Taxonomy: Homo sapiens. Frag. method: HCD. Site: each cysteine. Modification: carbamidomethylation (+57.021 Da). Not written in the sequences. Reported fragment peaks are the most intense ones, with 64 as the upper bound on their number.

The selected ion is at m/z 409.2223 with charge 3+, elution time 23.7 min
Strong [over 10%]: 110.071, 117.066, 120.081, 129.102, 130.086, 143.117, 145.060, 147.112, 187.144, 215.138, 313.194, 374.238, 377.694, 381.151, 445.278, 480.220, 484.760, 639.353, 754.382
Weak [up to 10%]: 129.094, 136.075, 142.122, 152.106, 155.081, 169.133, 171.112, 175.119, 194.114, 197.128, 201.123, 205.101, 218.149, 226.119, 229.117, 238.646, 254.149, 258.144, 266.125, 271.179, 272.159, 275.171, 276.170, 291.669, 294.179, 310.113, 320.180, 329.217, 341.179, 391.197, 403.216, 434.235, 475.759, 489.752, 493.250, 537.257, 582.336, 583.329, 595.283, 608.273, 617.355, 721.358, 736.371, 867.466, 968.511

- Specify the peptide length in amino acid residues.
  13 amino acid residues.

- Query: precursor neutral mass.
  Multiplying (m/z − 1.00728) by 3 gives a neutral mass of 1224.645 Da.

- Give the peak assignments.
  110.07 imm. H, 117.07 a2, 129.10 y1-H2O, 130.09 y1-NH3, 143.12 internal-GL-CO, 145.06 b2, 147.11 y1, 171.11 internal-GL, 187.14 internal-LT-CO, 197.13 internal-LT-H2O, 201.12 y2-NH3, 215.14 internal-LT, 218.15 y2, 229.12 internal-ID, 254.15 internal-GLT-H2O, 258.14 b3, 266.13 internal-GHA, 272.16 internal-GLT, 275.17 y3, 291.67 y6^2+, 310.11 internal-DGH, 320.18 y7^2+, 341.18 b4-H2O, 374.24 y4, 377.69 y8^2+, 381.15 internal-DGHA, 391.20 b8^2+, 403.22 p-H2O^3+, 434.24 y9^2+, 445.28 y5, 475.76 y10-H2O^2+, 484.76 y10^2+, 582.34 y6, 639.35 y7, 736.37 y8-H2O, 754.38 y8, 867.47 y9, 968.51 y10

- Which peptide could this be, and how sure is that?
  {"SGLTIDGHAVGAK": "99%"}

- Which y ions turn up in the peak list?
  y1, y2, y3, y4, y5, y6, y7, y8, y9 and y10.

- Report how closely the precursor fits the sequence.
  The calculated m/z comes out at 409.2227, for an error of -1.0 ppm.

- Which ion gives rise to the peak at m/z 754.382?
  What appears at m/z 754.382 is y8, namely the last 8 residues (DGHAVGAK), charge 1+.

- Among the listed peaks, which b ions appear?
  b2, b3 and b8.